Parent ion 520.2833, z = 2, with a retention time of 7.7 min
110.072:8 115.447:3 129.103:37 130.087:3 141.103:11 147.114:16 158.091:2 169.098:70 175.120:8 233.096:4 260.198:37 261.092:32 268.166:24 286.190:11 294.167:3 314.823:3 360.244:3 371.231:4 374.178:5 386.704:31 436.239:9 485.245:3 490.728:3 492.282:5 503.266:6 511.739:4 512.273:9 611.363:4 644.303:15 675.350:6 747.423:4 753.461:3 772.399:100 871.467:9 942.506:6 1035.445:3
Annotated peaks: y1 147.114; y6 675.350; y7 772.399; y7++ 386.704; y8 871.467; y8++ 436.239; y9 942.506; b2 169.098; b3 268.166; y1-H2O 129.103; y1-NH3 130.087; y2-NH3 286.190; a2 141.103
Likeliest peptide: PAVPGEEGRK
Confidence: 99%
Alternative assignments: none
Mass error: +6.0 ppm | Matched intensity: 66% | Cleavages seen: 5 of 9 | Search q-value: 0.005 | Protein: Myo-inositol 2-dehydrogenase (DEACI_0262, A0A8S0XAA5) | Neutral mass: 1038.552 Da | Peptide ends: one end was not made by the enzyme | Order not shown by the fragments: G5-R9

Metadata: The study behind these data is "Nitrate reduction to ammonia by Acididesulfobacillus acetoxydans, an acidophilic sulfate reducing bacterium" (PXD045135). The sample was prepared from Acididesulfobacillus acetoxydans. Sample conditions: strain: DSM 29876; material: cells; medium: anoxic basal medium with glycerol and yeast extract; time: mid-exponential phase; treatment: nitrate as electron acceptor (20 mM nitrate). Protease for the digest: trypsin. Acquired on Orbitrap Exploris 480 with HCD.